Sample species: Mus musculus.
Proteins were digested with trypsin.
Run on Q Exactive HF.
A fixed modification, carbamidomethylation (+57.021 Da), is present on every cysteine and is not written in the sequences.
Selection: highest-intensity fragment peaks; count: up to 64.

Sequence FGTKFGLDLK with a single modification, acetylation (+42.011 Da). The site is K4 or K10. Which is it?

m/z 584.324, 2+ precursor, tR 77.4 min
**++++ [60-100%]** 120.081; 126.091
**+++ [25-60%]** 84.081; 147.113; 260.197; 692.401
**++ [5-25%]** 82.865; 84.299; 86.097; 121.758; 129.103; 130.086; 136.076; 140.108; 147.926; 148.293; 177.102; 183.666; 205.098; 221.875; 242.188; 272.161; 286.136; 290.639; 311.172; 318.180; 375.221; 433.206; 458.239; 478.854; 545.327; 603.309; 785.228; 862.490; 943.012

The modification is located at K4, i.e. FGTK(+42.01)FGLDLK. The fragment evidence, y1 at 147.113, y2 at 260.197 and y6 at 692.401, agrees with K4 but not with K10.

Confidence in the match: very high
Annotation: 120.081 = immonium F, 126.091 = immonium K(ac)-NH3, 692.401 = y6, 84.081 = immonium K-NH3, 260.197 = y2, 147.113 = y1, 129.103 = y1-H2O, 545.327 = y5, 86.097 = immonium L/I, 205.098 = b2, 433.206 = internal FGLD, 458.239 = b4-H2O, 130.086 = y1-NH3, 375.221 = y3, 862.490 = y7, 242.188 = y2-H2O, 272.161 = internal TK(+42.01), 177.102 = a2, 318.180 = internal K(+42.01)F